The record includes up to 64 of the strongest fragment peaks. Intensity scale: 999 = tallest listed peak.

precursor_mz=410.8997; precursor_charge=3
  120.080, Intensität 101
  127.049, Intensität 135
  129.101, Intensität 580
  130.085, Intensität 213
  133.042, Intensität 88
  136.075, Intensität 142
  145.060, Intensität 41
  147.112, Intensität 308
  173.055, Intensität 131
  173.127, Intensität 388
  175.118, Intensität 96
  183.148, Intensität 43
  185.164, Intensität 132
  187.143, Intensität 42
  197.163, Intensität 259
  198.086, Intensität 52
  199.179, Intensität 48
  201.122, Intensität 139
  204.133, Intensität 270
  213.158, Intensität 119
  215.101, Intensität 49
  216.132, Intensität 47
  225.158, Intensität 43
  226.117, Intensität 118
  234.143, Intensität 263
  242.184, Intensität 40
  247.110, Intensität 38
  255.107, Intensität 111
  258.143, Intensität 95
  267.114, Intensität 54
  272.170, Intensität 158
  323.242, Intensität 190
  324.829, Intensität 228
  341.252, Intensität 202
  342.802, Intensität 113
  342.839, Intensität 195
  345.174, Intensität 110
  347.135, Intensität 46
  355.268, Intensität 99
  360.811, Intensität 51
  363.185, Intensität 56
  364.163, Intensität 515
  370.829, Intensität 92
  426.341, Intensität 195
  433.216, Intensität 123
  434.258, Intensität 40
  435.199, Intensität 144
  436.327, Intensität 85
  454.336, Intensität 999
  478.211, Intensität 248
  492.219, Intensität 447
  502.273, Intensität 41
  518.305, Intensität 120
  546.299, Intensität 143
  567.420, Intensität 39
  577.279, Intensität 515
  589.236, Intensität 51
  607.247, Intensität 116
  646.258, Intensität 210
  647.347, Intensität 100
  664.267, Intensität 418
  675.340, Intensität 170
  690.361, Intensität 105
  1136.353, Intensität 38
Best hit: KLVIIGDGAC(cam)GK [about even, 50%]; KIVILGDGAC(cam)GK [about even, 50%]
Interpreted peaks for the first candidate: {"129.10": "y1-H2O+", "130.09": "y1-NH3+", "133.04": "Imm-C(cam)", "145.06": "int(GD-CO)", "147.11": "y1+", "173.06": "int(GD)", "185.16": "int(LV-CO)", "204.13": "y2+", "213.16": "int(LV)", "225.16": "b2-NH3+", "242.18": "b2+", "323.24": "b3-H2O+", "341.25": "b3+", "347.14": "y3-NH3+", "364.16": "y3+", "426.34": "a4+", "435.20": "y4+", "436.33": "b4-H2O+", "454.34": "b4+", "492.22": "y5+", "567.42": "b5+", "589.24": "y6-H2O+", "607.25": "y6+", "646.26": "y7-H2O+", "664.27": "y7+"}

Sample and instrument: The sample comes from Saccharomyces cerevisiae. Recorded for this sample: strain: BY4742 derivative; material: purified oligosaccharyltransferase complex; genotype: OST3 complex only (ost6 deletion, OST3 overexpression, OST4-1D4 tag); extract: tryptic peptides, EndoH deglycosylated. Protein digestion was performed with trypsin. Run on Q Exactive, fragmented with HCD.